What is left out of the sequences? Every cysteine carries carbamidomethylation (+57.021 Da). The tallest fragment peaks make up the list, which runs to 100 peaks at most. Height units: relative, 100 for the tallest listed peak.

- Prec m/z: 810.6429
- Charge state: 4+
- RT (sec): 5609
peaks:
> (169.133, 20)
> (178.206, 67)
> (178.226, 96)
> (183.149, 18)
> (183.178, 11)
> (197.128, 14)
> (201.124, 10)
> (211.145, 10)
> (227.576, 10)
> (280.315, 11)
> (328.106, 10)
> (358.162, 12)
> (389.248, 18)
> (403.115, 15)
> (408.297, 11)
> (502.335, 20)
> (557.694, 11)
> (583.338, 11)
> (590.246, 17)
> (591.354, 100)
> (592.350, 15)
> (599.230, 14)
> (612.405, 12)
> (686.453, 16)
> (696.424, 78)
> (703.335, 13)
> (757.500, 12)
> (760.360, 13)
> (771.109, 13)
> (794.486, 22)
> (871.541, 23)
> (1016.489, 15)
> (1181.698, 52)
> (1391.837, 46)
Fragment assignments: y2 +K(gg)K (389.25) | y3 +L (502.34) | y5 +AI (686.45) | y6 +A (757.50) | y7 +N (871.54) | y10 +PNV (1181.70) | y10++ (591.35) | y12 +PL (1391.84) | y12++ (696.42) | y14++ +PV (794.49) | b5 (590.25) | b6 +L (703.34) | b7 +G (760.36) | int. PV-CO (169.13) | int. PL-CO (183.15) | int. PV (197.13) | int. PL (211.15) | int. LED (358.16)
Likeliest peptide: TMLEDLGMDDEGDDDPVPLPNVNAAILK(gg)K
Conf.: 90%
Modified residues: a diglycine remnant of ubiquitin on K28; Calculated monoisotopic mass: 3238.5374 Da; Error: +1.6 ppm; Share of listed intensity explained: 60%; Bonds covered: 11 of 28; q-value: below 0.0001; From protein: S-phase kinase-associated protein 1 (SKP1, P63208); Precursor neutral mass: 3238.542 Da; Order taken from the database: T1-D5, M8-D15, P16-V17, P18-L19, P20-V22, A25-I26, K28-K29

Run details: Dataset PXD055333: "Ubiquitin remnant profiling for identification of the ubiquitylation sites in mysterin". The sample under study is from Homo sapiens. Experimental condition: strain: HEK293T; material: cells; genotype: mysterin RZ finger mutant (H4509A) overexpression; extract: K-ε-GG ubiquitin remnant peptide enrichment. Proteolysis: trypsin. Spectra were recorded on Orbitrap Fusion Lumos using HCD fragmentation.